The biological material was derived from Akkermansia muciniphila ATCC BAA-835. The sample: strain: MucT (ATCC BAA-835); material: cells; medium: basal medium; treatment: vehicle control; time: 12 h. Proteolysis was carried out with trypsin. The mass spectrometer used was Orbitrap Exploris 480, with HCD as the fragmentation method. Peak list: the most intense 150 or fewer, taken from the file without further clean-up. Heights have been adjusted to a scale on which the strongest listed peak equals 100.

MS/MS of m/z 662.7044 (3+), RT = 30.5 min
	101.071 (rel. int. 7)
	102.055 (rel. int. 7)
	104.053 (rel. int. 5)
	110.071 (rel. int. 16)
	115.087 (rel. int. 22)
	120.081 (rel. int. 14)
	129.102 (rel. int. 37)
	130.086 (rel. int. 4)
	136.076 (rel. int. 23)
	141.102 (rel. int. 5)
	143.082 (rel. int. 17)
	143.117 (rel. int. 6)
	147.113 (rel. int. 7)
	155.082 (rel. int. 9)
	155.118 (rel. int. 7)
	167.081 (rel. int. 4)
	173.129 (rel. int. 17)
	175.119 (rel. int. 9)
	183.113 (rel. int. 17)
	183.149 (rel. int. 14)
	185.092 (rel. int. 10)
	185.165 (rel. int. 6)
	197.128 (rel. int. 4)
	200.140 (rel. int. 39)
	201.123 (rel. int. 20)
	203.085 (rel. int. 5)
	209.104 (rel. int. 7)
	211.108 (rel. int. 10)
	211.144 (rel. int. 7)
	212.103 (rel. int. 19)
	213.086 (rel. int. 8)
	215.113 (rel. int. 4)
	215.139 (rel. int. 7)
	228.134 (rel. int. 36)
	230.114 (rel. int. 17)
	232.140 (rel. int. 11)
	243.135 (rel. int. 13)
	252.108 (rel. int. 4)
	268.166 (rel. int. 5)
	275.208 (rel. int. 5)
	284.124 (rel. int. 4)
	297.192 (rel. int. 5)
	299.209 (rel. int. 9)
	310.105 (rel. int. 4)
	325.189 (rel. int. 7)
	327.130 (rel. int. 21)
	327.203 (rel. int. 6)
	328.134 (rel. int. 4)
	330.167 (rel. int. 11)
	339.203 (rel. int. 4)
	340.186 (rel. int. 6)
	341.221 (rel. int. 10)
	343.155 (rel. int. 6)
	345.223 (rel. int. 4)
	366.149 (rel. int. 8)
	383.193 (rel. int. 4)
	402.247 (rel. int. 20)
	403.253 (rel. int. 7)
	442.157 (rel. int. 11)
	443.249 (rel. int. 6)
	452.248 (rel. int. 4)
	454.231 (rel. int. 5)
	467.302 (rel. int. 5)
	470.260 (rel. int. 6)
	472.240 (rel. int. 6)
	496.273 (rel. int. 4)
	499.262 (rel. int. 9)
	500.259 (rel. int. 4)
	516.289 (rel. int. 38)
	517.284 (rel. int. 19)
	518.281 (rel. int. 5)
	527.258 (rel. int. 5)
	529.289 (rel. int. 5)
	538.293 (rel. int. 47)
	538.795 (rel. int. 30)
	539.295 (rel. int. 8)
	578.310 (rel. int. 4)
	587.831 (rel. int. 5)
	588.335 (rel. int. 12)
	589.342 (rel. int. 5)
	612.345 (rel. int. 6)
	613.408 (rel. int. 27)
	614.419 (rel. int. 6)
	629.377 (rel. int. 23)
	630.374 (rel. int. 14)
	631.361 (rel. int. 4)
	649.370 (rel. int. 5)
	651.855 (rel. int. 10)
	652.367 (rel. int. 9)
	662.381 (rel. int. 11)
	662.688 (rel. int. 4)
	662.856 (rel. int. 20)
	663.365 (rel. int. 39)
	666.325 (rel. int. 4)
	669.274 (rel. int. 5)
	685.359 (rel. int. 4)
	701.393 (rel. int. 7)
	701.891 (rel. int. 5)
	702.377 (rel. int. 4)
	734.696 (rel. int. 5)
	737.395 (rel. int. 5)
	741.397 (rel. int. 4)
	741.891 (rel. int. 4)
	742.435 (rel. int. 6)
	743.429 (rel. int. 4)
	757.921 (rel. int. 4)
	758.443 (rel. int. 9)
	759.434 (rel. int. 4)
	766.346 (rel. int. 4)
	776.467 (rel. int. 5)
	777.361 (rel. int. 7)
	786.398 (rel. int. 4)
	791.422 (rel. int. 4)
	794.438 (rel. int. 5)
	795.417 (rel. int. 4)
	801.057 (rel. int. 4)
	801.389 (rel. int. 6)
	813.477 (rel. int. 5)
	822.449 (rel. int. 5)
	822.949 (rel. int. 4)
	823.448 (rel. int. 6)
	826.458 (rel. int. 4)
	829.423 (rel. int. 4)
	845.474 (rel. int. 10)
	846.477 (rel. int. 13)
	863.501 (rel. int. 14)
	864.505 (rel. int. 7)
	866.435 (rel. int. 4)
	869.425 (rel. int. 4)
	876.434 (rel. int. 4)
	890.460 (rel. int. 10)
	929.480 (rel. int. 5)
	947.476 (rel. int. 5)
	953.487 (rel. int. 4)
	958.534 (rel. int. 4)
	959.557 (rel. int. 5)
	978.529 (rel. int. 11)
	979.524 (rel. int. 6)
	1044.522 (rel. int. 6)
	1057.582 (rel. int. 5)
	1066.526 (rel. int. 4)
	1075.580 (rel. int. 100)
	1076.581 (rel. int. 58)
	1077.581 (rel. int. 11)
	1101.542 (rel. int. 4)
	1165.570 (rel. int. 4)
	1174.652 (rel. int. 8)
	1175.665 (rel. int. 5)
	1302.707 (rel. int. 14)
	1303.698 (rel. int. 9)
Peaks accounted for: y9 = 1075.580, y9 M+1 = 1076.581, y9++ = 538.293, y1-H2O = 129.102, int. VGA = 228.134, y9++ M+1 = 538.795, y5 = 613.408, Y immonium = 136.076, a2 = 115.087, b3-H2O = 212.103, b2 = 143.082, b3 = 230.114, y7 = 863.501, y12 = 1302.707, y7-NH3 = 846.477, int. SLE = 330.167, y9 M+2 = 1077.581, y8 = 978.529, int. LVGA = 341.221, y12++ = 651.855, y9++ M+2 = 539.295, y10 = 1174.652, b4-H2O = 325.189, y13++ = 701.393, Q immonium = 101.071, E immonium = 102.055, y1 = 147.113, y7 M+1 = 864.505, b5 = 472.240, int. VGAV = 327.203, int. SLEL = 443.249, y8 M+1 = 979.524, y15++ M+2 = 823.448, b9-H2O = 794.438, y10++ = 587.831, y10 M+1 = 1175.665, b5-H2O = 454.231, int. PLQK = 467.302, y9-H2O++ = 529.289, int. AVP = 268.166, y6 = 776.467, y2 = 275.208, y15++ = 822.449, y13++ M+1 = 701.891, int. PLQ = 339.203, y15++ M+1 = 822.949, y1-NH3 = 130.086, int. AVPD = 383.193
Proposed peptides:
* AASLELVGAVPDSYPLQKK - confident
Elemental formula: C90H148N22O28 | Theoretical neutral mass: 1985.0833 Da | Source protein: Asparagine--tRNA ligase (asnS, B2UPZ1) | Residues: 91-109 | Species: Akkermansia muciniphila | Order not fixed by the main ion series: G8-A9, P15-Q17